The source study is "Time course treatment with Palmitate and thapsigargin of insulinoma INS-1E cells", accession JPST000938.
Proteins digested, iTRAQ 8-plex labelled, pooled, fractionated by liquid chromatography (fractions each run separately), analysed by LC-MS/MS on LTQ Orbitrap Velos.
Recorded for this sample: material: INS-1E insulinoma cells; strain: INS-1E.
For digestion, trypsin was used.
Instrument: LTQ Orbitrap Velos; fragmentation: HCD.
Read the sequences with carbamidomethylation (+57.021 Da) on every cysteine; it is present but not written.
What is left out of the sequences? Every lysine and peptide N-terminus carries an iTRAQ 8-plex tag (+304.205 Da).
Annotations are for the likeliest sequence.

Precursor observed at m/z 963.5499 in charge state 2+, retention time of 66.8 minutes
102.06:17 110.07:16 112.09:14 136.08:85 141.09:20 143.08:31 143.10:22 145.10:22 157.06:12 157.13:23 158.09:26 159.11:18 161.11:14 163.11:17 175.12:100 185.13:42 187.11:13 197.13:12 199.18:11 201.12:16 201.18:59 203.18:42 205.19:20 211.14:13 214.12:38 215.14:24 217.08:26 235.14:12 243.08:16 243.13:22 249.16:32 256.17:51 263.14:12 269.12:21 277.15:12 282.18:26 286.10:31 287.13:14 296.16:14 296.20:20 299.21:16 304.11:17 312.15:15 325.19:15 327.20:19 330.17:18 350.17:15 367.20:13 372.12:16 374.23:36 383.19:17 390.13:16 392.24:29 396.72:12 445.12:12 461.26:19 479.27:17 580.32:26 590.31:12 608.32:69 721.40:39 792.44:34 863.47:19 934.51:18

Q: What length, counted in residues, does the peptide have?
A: Peptide length = 15 residues.

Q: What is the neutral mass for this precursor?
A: Take the m/z, subtract 1.00728, multiply what remains by 2, and you get 1925.085 Da.

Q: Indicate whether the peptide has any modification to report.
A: Modifications to report: none.

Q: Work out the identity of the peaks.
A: 175.12: y1 +R | 580.32: y4 +YLE | 392.24: b1 +S | 479.27: b2 +S | 608.32: b3 +E | 721.40: b4 +L | 792.44: b5 +A | 863.47: b6 +A | 934.51: b7 +A | 158.09: y1-NH3 | 287.13: y2-NH3 | 461.26: b2-H2O | 590.31: b3-H2O | 214.12: AAA internal | 256.17: LAA internal | 312.15: SEL-H2O internal | 327.20: LAAA internal | 330.17: SEL internal | 350.17: SVY internal | 102.06: imm. E | 112.09: imm. R-NH3 | 136.08: imm. Y

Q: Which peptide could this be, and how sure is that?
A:
1) SSELAAALLSVYLER - high